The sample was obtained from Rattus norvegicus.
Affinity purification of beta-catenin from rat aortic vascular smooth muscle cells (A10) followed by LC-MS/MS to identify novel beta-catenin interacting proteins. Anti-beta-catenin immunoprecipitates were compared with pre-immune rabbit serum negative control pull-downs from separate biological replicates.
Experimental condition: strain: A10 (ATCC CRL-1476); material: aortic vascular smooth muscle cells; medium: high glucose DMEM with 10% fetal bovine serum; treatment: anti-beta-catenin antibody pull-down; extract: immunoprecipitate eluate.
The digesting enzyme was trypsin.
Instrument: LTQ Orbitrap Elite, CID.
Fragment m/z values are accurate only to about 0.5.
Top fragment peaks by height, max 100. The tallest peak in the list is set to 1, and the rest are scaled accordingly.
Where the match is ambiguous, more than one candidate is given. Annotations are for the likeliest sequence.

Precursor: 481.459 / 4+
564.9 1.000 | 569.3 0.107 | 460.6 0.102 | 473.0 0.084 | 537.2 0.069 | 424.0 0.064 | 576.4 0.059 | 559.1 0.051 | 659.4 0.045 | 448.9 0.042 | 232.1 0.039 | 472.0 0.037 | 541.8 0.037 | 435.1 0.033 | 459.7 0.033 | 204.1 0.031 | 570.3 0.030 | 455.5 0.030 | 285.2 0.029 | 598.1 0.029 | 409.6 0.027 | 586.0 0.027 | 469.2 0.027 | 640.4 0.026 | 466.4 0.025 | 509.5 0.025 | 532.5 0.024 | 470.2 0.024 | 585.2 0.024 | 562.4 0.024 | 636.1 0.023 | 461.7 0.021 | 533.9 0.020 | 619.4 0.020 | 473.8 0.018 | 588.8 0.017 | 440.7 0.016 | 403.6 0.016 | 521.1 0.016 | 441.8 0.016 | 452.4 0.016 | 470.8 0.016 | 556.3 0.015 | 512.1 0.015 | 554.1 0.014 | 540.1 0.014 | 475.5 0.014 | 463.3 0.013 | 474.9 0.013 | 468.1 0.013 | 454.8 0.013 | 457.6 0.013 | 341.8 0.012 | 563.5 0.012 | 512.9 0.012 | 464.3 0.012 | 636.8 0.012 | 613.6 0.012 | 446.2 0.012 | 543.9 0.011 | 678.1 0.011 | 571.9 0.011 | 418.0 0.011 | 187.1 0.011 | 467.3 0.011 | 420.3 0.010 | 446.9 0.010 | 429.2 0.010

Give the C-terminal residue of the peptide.
The residue is arginine (R).

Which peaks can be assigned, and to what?
y4 at 569.3, y15^3 at 564.9, b2 at 232.1, b11^2 at 585.2, a2 at 204.1, y4+i at 570.3

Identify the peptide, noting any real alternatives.
C[Carbamidomethyl]APGYHGNPSQGQPC[Carbamidomethyl]HR
How sure: 0.99
Runners-up: none found